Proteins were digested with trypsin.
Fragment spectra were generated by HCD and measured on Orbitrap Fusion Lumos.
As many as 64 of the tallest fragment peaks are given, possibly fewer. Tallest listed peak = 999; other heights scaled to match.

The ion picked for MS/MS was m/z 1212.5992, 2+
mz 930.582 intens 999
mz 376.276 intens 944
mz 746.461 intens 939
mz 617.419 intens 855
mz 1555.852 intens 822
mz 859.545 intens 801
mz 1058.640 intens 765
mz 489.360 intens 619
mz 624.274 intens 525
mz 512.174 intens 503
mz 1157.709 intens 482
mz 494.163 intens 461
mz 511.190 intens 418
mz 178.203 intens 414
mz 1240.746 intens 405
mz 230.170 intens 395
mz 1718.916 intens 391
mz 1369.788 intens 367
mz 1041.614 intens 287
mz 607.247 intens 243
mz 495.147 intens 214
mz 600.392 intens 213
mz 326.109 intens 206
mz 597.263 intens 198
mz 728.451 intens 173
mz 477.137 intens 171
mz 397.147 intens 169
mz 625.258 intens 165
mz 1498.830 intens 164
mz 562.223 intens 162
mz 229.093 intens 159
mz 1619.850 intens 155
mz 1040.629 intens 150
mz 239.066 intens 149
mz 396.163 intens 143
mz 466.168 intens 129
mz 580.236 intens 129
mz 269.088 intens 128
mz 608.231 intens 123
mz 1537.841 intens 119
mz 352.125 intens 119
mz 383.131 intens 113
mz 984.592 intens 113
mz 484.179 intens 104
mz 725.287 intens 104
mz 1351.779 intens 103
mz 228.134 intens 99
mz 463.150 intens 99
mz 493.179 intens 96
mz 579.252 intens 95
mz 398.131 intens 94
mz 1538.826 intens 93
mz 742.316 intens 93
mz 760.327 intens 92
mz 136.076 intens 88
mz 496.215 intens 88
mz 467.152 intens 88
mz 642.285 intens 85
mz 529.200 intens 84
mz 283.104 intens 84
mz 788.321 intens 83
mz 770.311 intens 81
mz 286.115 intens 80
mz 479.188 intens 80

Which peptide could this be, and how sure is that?
- EGGGNNLYGEEM(+15.99)VQALEQLK(+229.16) [99%]

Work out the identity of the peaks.
136.076  imm Y
228.134  int. NL
229.093  int. NN
230.170  intact tag
283.104  b4-H2O
286.115  int. GNN
376.276  y1
397.147  b5-H2O
398.131  b5-NH3
463.150  int. GEEM(+15.99)
489.360  y2
511.190  b6-H2O
512.174  b6-NH3
529.200  b6
600.392  y3-NH3
617.419  y3
624.274  b7-H2O
625.258  b7-NH3
642.285  b7
728.451  y4-H2O
746.461  y4
788.321  b8-NH3
859.545  y5
930.582  y6
1040.629  y7-H2O
1041.614  y7-NH3
1058.640  y7
1157.709  y8
1240.746  y9-CH4SO
1369.788  y10-CH4SO
1498.830  y11-CH4SO
1555.852  y12-CH4SO
1619.850  y12
1718.916  y13-CH4SO

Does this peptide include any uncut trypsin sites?
Missed cleavages: none.

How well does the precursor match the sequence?
The error is -0.1 ppm relative to the theoretical m/z of 1212.5993.

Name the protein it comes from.
Glutathione synthetase (Gss, P51855), residues 368 to 387; the same sequence is also encoded elsewhere (other genes: 1).

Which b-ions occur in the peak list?
b6 and b7.